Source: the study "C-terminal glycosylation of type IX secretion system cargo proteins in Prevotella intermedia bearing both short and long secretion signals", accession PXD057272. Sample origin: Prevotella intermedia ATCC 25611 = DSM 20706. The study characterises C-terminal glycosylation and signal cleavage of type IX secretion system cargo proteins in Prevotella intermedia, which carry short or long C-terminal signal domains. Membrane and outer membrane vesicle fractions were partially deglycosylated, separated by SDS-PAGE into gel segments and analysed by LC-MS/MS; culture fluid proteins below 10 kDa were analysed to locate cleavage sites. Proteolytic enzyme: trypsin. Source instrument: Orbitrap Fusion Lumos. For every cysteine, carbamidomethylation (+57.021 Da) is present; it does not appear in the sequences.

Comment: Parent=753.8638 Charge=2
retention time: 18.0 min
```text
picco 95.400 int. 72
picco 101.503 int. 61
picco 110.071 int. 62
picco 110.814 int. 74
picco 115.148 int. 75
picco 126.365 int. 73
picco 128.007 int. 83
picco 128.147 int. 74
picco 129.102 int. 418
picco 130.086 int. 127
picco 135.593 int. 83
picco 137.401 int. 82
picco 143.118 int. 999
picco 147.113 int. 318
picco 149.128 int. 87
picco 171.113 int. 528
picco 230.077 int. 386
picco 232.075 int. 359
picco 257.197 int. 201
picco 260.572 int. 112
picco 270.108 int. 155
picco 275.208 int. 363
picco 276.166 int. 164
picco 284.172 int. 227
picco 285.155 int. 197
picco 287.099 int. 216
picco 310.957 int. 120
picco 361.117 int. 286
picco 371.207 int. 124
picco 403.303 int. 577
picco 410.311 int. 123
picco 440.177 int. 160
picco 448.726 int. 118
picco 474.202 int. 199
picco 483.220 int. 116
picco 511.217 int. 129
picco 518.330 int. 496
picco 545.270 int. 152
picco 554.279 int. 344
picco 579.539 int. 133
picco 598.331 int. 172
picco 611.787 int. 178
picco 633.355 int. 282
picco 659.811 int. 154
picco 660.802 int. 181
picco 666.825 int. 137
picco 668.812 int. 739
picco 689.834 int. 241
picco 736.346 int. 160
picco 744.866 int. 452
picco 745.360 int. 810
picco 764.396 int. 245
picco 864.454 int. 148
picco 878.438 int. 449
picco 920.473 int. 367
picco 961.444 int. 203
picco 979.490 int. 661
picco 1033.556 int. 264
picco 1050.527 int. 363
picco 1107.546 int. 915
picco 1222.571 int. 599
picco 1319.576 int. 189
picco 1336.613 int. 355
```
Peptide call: GLNDGATNMDDKKK - firm, 99%
PTMs: none | Molecular formula: C60H103N19O24S | Theoretical neutral mass: 1505.7144 Da | Mass error: -0.9 ppm
Fragment annotation:
```text
picco 95.400 int. 72 ?
picco 101.503 int. 61 ?
picco 110.071 int. 62 ?
picco 110.814 int. 74 ?
picco 115.148 int. 75 ?
picco 126.365 int. 73 ?
picco 128.007 int. 83 ?
picco 128.147 int. 74 ?
picco 129.102 int. 418 y1-H2O
picco 130.086 int. 127 y1-NH3
picco 135.593 int. 83 ?
picco 137.401 int. 82 ?
picco 143.118 int. 999 a2
picco 147.113 int. 318 y1
picco 149.128 int. 87 ?
picco 171.113 int. 528 b2
picco 230.077 int. 386 int. ND
picco 232.075 int. 359 ?
picco 257.197 int. 201 y2-H2O
picco 260.572 int. 112 ?
picco 270.108 int. 155 ?
picco 275.208 int. 363 y2
picco 276.166 int. 164 ?
picco 284.172 int. 227 ?
picco 285.155 int. 197 b3
picco 287.099 int. 216 int. NDG
picco 310.957 int. 120 ?
picco 361.117 int. 286 ?
picco 371.207 int. 124 ?
picco 403.303 int. 577 y3
picco 410.311 int. 123 ?
picco 440.177 int. 160 b5-NH3
picco 448.726 int. 118 ?
picco 474.202 int. 199 ?
picco 483.220 int. 116 ?
picco 511.217 int. 129 b6-NH3
picco 518.330 int. 496 y4
picco 545.270 int. 152 y10-H2O 2+
picco 554.279 int. 344 y10 2+
picco 579.539 int. 133 ?
picco 598.331 int. 172 ?
picco 611.787 int. 178 y11 2+
picco 633.355 int. 282 y5
picco 659.811 int. 154 y12-H2O 2+
picco 660.802 int. 181 ?
picco 666.825 int. 137 ?
picco 668.812 int. 739 y12 2+
picco 689.834 int. 241 ?
picco 736.346 int. 160 ?
picco 744.866 int. 452 p-H2O 2+
picco 745.360 int. 810 ?
picco 764.396 int. 245 y6
picco 864.454 int. 148 ?
picco 878.438 int. 449 y7
picco 920.473 int. 367 ?
picco 961.444 int. 203 ?
picco 979.490 int. 661 y8
picco 1033.556 int. 264 ?
picco 1050.527 int. 363 y9
picco 1107.546 int. 915 y10
picco 1222.571 int. 599 y11
picco 1319.576 int. 189 ?
picco 1336.613 int. 355 y12
```
Probable second peptide in the scan: ACEILGHQKGEHK, 2+, precursor 753.88. Ions: b2 232.08, y2 284.17, b3 361.12, b4 474.20, y5 598.33, y8 920.47, y9 1033.56